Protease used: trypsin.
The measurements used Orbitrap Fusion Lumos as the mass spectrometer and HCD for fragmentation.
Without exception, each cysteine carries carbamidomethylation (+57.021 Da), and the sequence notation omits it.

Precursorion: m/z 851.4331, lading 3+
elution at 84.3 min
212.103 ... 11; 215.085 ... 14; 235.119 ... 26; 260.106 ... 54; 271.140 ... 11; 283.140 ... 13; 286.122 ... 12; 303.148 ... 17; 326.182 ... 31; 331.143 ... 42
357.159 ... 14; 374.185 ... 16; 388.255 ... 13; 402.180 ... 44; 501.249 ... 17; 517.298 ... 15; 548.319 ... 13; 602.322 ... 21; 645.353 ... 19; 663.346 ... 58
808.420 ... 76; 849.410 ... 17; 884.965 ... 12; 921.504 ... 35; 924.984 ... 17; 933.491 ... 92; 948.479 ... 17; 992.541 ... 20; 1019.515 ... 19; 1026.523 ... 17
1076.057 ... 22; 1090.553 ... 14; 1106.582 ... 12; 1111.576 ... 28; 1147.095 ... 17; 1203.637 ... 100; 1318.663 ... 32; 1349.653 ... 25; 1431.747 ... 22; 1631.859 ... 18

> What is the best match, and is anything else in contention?
AGMAAVADPHSLLDPNAIYQELQK (99%)

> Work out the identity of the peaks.
1203.64 y10, 933.49 y16^2, 808.42 y6, 663.35 int. PHSLLD, 260.11 b3, 402.18 b5, 331.14 b4, 921.50 y7, 1318.66 y11, 1111.58 y20^2, 235.12 int. PH, 1349.65 b14, 1076.06 y19^2, 1431.75 y12, 602.32 y10^2, 992.54 y8, 645.35 y5, 1631.86 y14, 1147.10 y21^2, 1026.52 y18^2, 501.25 b6, 924.98 y16-NH3^2, 303.15 a4, 374.19 a5, 517.30 y4, 548.32 int. PHSLL, 388.26 y3, 283.14 int. PNA, 1106.58 y9, 884.97 y15^2, 212.10 int. PN

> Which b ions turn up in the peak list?
b3, b4, b5, b6 and b14.

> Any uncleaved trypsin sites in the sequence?
No site was missed.

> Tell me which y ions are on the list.
y3, y4, y5, y6, y7, y8, y9, y10, y11, y12, y14, y15, y16, y18, y19, y20 and y21.

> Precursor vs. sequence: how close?
The calculated value is m/z 851.4320, and the resulting error is +1.3 ppm.